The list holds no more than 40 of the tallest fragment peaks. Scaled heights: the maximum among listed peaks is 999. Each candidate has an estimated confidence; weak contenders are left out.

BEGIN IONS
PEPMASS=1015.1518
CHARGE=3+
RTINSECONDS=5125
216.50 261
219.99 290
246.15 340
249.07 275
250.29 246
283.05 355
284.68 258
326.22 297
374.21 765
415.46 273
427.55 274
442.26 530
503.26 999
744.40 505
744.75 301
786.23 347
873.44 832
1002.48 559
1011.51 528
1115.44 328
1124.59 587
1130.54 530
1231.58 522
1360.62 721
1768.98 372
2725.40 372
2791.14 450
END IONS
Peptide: KEPQIQSEAISEEDVETQEEQIEQAR (prob. 90%)
Formula: C125H203N35O53; Theoretical neutral mass: 3042.4265 Da; Mass error: +2.3 ppm; Backbone bonds with an ion: 11 of 25; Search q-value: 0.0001; Protein match: LIM domain and actin-binding protein 1-like (LOC115584052, A0A671YEX2); Residues: 565-590; Neutral mass: 3042.434 Da; Order not shown by the fragments: K1-A9, S11-V15, Q21-I22, A25-R26
Peak labels: {"y(2)": 246.15, "y(3)": 374.21, "y(4)": 503.26, "y(6)": 744.40, "y(7)": 873.44, "y(8)": 1002.48, "b(9)": 1011.51, "b(10)": 1124.59, "y(9)": 1130.54, "y(10)": 1231.58, "y(11)": 1360.62}

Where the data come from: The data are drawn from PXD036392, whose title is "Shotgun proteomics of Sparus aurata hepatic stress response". Organism: Sparus aurata. Experimental condition: material: liver; trial: overcrowding; time: 54 days. Peptides were produced with trypsin as the protease. Recorded on Q Exactive.